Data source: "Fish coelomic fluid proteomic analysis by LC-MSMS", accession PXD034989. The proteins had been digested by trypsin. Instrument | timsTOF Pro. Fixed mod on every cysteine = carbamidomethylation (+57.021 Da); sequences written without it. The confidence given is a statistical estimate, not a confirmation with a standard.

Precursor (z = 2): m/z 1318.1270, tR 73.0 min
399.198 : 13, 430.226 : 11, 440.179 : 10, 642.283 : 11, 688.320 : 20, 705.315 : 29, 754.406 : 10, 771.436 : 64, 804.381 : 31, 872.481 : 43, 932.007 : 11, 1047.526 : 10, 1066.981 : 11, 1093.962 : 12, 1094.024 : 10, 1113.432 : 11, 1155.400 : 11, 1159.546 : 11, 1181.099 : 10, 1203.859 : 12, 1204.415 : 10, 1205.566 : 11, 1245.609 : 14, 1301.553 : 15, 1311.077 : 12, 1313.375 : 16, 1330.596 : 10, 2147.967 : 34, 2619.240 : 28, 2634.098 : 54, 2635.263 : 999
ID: EFSNQVVGQVNVEM(ox)DATPGIDLTR
Confidence: tentative, 60%
Alternative assignments: none of these [tentative, 40%]
Ions assigned:
ion	m/z
b6	705.315
y7-NH3	754.406
y7	771.436
b7	804.381
y8	872.481
y11	1205.566
precursor	2635.263